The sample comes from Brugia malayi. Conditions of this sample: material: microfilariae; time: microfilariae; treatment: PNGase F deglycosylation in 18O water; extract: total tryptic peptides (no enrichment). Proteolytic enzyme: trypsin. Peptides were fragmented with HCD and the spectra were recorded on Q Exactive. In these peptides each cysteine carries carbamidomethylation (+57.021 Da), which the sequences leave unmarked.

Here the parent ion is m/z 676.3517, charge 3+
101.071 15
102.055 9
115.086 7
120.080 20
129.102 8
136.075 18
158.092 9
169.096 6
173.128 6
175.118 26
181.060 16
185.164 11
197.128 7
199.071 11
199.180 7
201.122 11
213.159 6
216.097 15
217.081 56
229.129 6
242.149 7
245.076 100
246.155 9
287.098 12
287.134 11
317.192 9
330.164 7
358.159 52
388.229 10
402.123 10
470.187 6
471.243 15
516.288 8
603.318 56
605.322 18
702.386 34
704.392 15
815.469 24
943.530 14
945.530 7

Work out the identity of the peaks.
175.12 y1 +R | 246.16 y2 +A | 317.19 y3 +A | 388.23 y4 +A | 516.29 y5 +Q | 603.32 y6 +S | 702.39 y7 +V | 815.47 y8 +L | 943.53 y9 +Q | 245.08 b2 +DE | 358.16 b3 +L | 471.24 b4 +I | 158.09 y1-NH3 | 229.13 y2-NH3 | 217.08 a2 | 330.16 a3 | 185.16 int. IV-CO | 213.16 int. IV | 216.10 int. SQ | 242.15 int. LQ | 287.10 int. DGN | 287.13 int. SQA | 402.12 int. DGND | 101.07 Q immonium | 102.06 E immonium

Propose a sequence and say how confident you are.
DELIVDGNDLQLVSQAAAR
Confidence: 0.99

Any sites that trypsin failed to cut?
There are none.

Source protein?
Large ribosomal subunit protein uL6 (Bma-rpl-9, A0A1U7F457), residues 140 to 158.

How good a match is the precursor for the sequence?
Theory gives m/z 676.3516; the error is then +0.1 ppm.

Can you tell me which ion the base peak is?
The ion observed at m/z 245.076 is b2. It represents the first 2 residues (DE), charge 1+.